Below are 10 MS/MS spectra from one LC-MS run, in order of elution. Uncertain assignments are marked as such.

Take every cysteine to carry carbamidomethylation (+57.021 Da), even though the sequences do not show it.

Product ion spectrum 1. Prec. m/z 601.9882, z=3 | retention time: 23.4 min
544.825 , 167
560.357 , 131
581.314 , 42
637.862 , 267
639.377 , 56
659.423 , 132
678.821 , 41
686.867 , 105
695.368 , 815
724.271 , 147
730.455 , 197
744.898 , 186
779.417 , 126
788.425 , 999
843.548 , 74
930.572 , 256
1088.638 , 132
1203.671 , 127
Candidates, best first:
#1 DISVDADGTSLAVKEKR (prob. 0.99)
Calculated mass: 1802.9374 Da
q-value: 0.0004
Peak labels:
544.825 , 167 <y10++>
560.357 , 131 <y4>
581.314 , 42 <unassigned>
637.862 , 267 <y12++>
639.377 , 56 <unassigned>
659.423 , 132 <y5>
678.821 , 41 <unassigned>
686.867 , 105 <y13-NH3++>
695.368 , 815 <y13++>
724.271 , 147 <unassigned>
730.455 , 197 <y6>
744.898 , 186 <y14++>
779.417 , 126 <y15-H2O++>
788.425 , 999 <y15++>
843.548 , 74 <y7>
930.572 , 256 <y8>
1088.638 , 132 <y10>
1203.671 , 127 <y11>

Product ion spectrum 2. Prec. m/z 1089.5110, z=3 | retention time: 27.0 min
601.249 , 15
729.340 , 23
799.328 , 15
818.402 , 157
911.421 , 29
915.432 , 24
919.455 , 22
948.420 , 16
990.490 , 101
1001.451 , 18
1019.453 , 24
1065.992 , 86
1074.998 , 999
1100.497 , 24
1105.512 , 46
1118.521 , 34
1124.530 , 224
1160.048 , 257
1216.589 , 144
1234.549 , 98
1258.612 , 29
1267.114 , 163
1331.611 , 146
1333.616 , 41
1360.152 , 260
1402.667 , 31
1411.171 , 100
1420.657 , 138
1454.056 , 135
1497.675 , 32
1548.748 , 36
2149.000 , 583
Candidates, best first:
#1 GSGASSTGETLAVPTEASDKSVEDATPSAEATSR (prob. 0.90)
Calculated mass: 3265.5070 Da
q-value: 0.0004
Peak labels:
601.249 , 15 <int. PTEASD>
729.340 , 23 <unassigned>
799.328 , 15 <unassigned>
818.402 , 157 <y8>
911.421 , 29 <y18++>
915.432 , 24 <b20-NH3++>
919.455 , 22 <y9>
948.420 , 16 <b11>
990.490 , 101 <y10>
1001.451 , 18 <b12-H2O>
1019.453 , 24 <b12>
1065.992 , 86 <y21-H2O++>
1074.998 , 999 <y21++>
1100.497 , 24 <unassigned>
1105.512 , 46 <y11>
1118.521 , 34 <b13>
1124.530 , 224 <y22++>
1160.048 , 257 <y23++>
1216.589 , 144 <y24++>
1234.549 , 98 <y12>
1258.612 , 29 <y25-NH3++>
1267.114 , 163 <y25++>
1331.611 , 146 <unassigned>
1333.616 , 41 <y13>
1360.152 , 260 <y27++>
1402.667 , 31 <y14-H2O>
1411.171 , 100 <unassigned>
1420.657 , 138 <y14>
1454.056 , 135 <unassigned>
1497.675 , 32 <unassigned>
1548.748 , 36 <y15>
2149.000 , 583 <y21>

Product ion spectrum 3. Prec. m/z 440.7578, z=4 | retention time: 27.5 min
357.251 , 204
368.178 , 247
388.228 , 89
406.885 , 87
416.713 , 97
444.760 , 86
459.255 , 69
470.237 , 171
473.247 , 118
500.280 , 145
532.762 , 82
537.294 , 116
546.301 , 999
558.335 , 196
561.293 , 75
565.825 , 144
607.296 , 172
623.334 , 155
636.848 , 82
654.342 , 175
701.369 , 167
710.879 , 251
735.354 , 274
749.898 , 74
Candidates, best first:
#1 LLILTDPRTDHQPIK (prob. 0.90)
Calculated mass: 1758.9992 Da
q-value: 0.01
Peak labels:
357.251 , 204 <y3>
368.178 , 247 <unassigned>
388.228 , 89 <unassigned>
406.885 , 87 <unassigned>
416.713 , 97 <unassigned>
444.760 , 86 <unassigned>
459.255 , 69 <unassigned>
470.237 , 171 <int. TDPR>
473.247 , 118 <unassigned>
500.280 , 145 <unassigned>
532.762 , 82 <unassigned>
537.294 , 116 <y9-H2O++>
546.301 , 999 <y9++>
558.335 , 196 <unassigned>
561.293 , 75 <unassigned>
565.825 , 144 <unassigned>
607.296 , 172 <int. PRTDH>
623.334 , 155 <unassigned>
636.848 , 82 <unassigned>
654.342 , 175 <y11++>
701.369 , 167 <unassigned>
710.879 , 251 <y12++>
735.354 , 274 <int. PRTDHQ>
749.898 , 74 <unassigned>

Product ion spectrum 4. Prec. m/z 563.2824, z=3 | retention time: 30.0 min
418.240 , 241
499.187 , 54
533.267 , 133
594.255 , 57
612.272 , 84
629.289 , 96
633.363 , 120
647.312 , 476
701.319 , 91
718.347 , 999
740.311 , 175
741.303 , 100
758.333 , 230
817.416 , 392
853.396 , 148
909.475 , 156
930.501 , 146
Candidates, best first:
#1 TAGNDGLELVANDSGVR (prob. 0.90)
Calculated mass: 1686.8173 Da
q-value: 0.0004
Species: Arabidopsis thaliana
Peak labels:
418.240 , 241 <y4>
499.187 , 54 <unassigned>
533.267 , 133 <y5>
594.255 , 57 <unassigned>
612.272 , 84 <unassigned>
629.289 , 96 <b7>
633.363 , 120 <unassigned>
647.312 , 476 <y6>
701.319 , 91 <y7-NH3>
718.347 , 999 <y7>
740.311 , 175 <unassigned>
741.303 , 100 <b8-NH3>
758.333 , 230 <b8>
817.416 , 392 <y8>
853.396 , 148 <unassigned>
909.475 , 156 <unassigned>
930.501 , 146 <y9>

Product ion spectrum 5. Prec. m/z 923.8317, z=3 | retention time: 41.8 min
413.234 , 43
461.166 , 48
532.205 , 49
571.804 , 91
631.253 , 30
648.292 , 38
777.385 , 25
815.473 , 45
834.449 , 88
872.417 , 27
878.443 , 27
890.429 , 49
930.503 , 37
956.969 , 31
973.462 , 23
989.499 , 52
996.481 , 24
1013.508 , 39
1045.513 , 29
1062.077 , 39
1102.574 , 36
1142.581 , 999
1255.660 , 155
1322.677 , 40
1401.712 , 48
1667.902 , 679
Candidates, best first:
#1 QYADAVIEVLPTTLIPDDNEGKVLR (prob. 0.90)
Calculated mass: 2768.4596 Da
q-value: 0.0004
Species: Arabidopsis thaliana
Peak labels:
413.234 , 43 <unassigned>
461.166 , 48 <b4-NH3>
532.205 , 49 <b5-NH3>
571.804 , 91 <y10++>
631.253 , 30 <unassigned>
648.292 , 38 <b6>
777.385 , 25 <unassigned>
815.473 , 45 <y7>
834.449 , 88 <y15++>
872.417 , 27 <b8-H2O>
878.443 , 27 <unassigned>
890.429 , 49 <b8>
930.503 , 37 <y8>
956.969 , 31 <unassigned>
973.462 , 23 <unassigned>
989.499 , 52 <b9>
996.481 , 24 <unassigned>
1013.508 , 39 <unassigned>
1045.513 , 29 <y9>
1062.077 , 39 <unassigned>
1102.574 , 36 <b10>
1142.581 , 999 <y10>
1255.660 , 155 <y11>
1322.677 , 40 <unassigned>
1401.712 , 48 <b13>
1667.902 , 679 <y15>

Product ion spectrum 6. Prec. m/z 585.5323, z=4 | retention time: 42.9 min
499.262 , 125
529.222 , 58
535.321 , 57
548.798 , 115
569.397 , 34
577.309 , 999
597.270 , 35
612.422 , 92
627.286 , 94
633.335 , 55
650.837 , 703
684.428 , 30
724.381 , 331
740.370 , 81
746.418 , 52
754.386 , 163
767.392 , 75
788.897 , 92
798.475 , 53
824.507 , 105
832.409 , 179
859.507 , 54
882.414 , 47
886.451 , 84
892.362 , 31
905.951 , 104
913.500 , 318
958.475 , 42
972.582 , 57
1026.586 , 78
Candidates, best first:
#1 NADDIFSEFFGVSRPSGPSGPR (prob. 0.90)
Calculated mass: 2338.0978 Da
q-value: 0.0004
Peak labels:
499.262 , 125 <y10++>
529.222 , 58 <b5>
535.321 , 57 <unassigned>
548.798 , 115 <y11++>
569.397 , 34 <unassigned>
577.309 , 999 <y12++>
597.270 , 35 <unassigned>
612.422 , 92 <unassigned>
627.286 , 94 <unassigned>
633.335 , 55 <unassigned>
650.837 , 703 <y13++>
684.428 , 30 <unassigned>
724.381 , 331 <y14++>
740.370 , 81 <unassigned>
746.418 , 52 <unassigned>
754.386 , 163 <y8>
767.392 , 75 <unassigned>
788.897 , 92 <y15++>
798.475 , 53 <unassigned>
824.507 , 105 <unassigned>
832.409 , 179 <y16++>
859.507 , 54 <unassigned>
882.414 , 47 <unassigned>
886.451 , 84 <unassigned>
892.362 , 31 <b8>
905.951 , 104 <y17++>
913.500 , 318 <unassigned>
958.475 , 42 <unassigned>
972.582 , 57 <unassigned>
1026.586 , 78 <unassigned>
Probably co-isolated: RGGSPGDLFAVIEVIPDPVLKR, charge 4, m/z 584.58; its peaks: y5 612.42, b7 627.29, b8 740.37, b10 958.48

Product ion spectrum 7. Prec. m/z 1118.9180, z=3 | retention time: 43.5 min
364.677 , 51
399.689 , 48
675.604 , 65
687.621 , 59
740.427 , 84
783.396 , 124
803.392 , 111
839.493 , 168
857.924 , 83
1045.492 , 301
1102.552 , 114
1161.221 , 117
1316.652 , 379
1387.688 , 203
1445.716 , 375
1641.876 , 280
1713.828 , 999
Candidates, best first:
#1 VGNKIVDIPTSALAFDPATGAGTIFDSGTVYTR (prob. 0.60)
Peak labels:
364.677 , 51 <unassigned>
399.689 , 48 <unassigned>
675.604 , 65 <unassigned>
687.621 , 59 <unassigned>
740.427 , 84 <unassigned>
783.396 , 124 <y7>
803.392 , 111 <unassigned>
839.493 , 168 <b8>
857.924 , 83 <unassigned>
1045.492 , 301 <y9>
1102.552 , 114 <unassigned>
1161.221 , 117 <unassigned>
1316.652 , 379 <y12>
1387.688 , 203 <y13>
1445.716 , 375 <unassigned>
1641.876 , 280 <b16>
1713.828 , 999 <y17>

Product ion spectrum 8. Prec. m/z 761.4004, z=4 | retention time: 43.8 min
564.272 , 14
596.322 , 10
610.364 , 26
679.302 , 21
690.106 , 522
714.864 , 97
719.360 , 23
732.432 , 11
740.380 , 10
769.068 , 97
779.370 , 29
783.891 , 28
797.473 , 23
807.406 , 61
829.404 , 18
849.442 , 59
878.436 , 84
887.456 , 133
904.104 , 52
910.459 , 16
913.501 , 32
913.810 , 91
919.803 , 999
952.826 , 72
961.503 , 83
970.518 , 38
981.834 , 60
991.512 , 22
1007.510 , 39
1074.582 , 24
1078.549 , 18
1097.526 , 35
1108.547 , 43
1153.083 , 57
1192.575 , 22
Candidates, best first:
#1 VSVPNQISAGERELLEELASLKDTSSNR (prob. 0.90)
Calculated mass: 3041.5629 Da
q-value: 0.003
Peak labels:
564.272 , 14 <y5>
596.322 , 10 <y11++>
610.364 , 26 <unassigned>
679.302 , 21 <y6>
690.106 , 522 <y25++++>
714.864 , 97 <unassigned>
719.360 , 23 <unassigned>
732.432 , 11 <unassigned>
740.380 , 10 <unassigned>
769.068 , 97 <y21+++>
779.370 , 29 <unassigned>
783.891 , 28 <unassigned>
797.473 , 23 <unassigned>
807.406 , 61 <y7>
829.404 , 18 <unassigned>
849.442 , 59 <y23+++>
878.436 , 84 <unassigned>
887.456 , 133 <y24+++>
904.104 , 52 <unassigned>
910.459 , 16 <unassigned>
913.501 , 32 <unassigned>
913.810 , 91 <unassigned>
919.803 , 999 <y25+++>
952.826 , 72 <y26+++>
961.503 , 83 <unassigned>
970.518 , 38 <unassigned>
981.834 , 60 <y27+++>
991.512 , 22 <unassigned>
1007.510 , 39 <y9>
1074.582 , 24 <unassigned>
1078.549 , 18 <y10>
1097.526 , 35 <unassigned>
1108.547 , 43 <unassigned>
1153.083 , 57 <y21++>
1192.575 , 22 <unassigned>

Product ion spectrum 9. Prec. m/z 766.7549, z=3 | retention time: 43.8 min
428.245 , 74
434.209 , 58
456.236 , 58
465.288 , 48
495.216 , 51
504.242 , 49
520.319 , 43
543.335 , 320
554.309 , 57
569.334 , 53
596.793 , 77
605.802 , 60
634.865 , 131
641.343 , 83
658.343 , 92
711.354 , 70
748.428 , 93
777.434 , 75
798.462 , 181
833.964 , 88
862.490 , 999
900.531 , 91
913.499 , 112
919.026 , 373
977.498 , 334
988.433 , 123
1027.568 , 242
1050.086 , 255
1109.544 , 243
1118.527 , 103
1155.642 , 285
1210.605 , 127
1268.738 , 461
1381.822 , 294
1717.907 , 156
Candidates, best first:
#1 AEGGFLGADVILQQLKDGPTIR (prob. 0.90)
Calculated mass: 2297.2379 Da
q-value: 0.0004
Peak labels:
428.245 , 74 <unassigned>
434.209 , 58 <unassigned>
456.236 , 58 <unassigned>
465.288 , 48 <unassigned>
495.216 , 51 <unassigned>
504.242 , 49 <unassigned>
520.319 , 43 <unassigned>
543.335 , 320 <y5>
554.309 , 57 <unassigned>
569.334 , 53 <unassigned>
596.793 , 77 <unassigned>
605.802 , 60 <unassigned>
634.865 , 131 <y11++>
641.343 , 83 <unassigned>
658.343 , 92 <y6>
711.354 , 70 <unassigned>
748.428 , 93 <unassigned>
777.434 , 75 <unassigned>
798.462 , 181 <y14++>
833.964 , 88 <y15++>
862.490 , 999 <y16++>
900.531 , 91 <unassigned>
913.499 , 112 <unassigned>
919.026 , 373 <y17++>
977.498 , 334 <unassigned>
988.433 , 123 <unassigned>
1027.568 , 242 <unassigned>
1050.086 , 255 <unassigned>
1109.544 , 243 <unassigned>
1118.527 , 103 <unassigned>
1155.642 , 285 <y10>
1210.605 , 127 <unassigned>
1268.738 , 461 <y11>
1381.822 , 294 <y12>
1717.907 , 156 <unassigned>

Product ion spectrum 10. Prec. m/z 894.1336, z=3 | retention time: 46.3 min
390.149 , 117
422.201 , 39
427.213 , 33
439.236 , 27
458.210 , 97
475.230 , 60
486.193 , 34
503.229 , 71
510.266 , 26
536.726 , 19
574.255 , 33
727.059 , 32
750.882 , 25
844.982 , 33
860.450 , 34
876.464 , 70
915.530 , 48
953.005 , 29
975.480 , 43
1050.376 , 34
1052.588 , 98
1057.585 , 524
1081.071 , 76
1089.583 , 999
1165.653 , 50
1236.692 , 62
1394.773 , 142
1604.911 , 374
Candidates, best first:
#1 M[Oxidation]GNALPLTDM[Oxidation]PLGTAIHNIEITLGR (prob. 0.90)
Calculated mass: 2679.3724 Da
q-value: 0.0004
Species: Arabidopsis thaliana
Peak labels:
390.149 , 117 <b4>
422.201 , 39 <unassigned>
427.213 , 33 <unassigned>
439.236 , 27 <unassigned>
458.210 , 97 <unassigned>
475.230 , 60 <a5>
486.193 , 34 <b5-NH3>
503.229 , 71 <b5>
510.266 , 26 <unassigned>
536.726 , 19 <unassigned>
574.255 , 33 <int. PLTDM[Oxidation]>
727.059 , 32 <unassigned>
750.882 , 25 <unassigned>
844.982 , 33 <unassigned>
860.450 , 34 <unassigned>
876.464 , 70 <y16++>
915.530 , 48 <y8>
953.005 , 29 <unassigned>
975.480 , 43 <unassigned>
1050.376 , 34 <unassigned>
1052.588 , 98 <y9>
1057.585 , 524 <y20-CH4SO++>
1081.071 , 76 <y20-NH3++>
1089.583 , 999 <y20++>
1165.653 , 50 <y10>
1236.692 , 62 <y11>
1394.773 , 142 <y13>
1604.911 , 374 <y15>

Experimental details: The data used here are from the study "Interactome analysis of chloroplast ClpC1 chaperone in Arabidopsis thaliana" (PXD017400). Sample source (organism): Arabidopsis thaliana. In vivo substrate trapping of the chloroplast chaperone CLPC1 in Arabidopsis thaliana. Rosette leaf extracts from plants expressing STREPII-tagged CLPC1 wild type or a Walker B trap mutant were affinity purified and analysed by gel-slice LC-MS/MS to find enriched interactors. The sample: material: rosette leaf, StrepTactin affinity eluate. The protease used was trypsin. Instrument for these spectra: Q Exactive.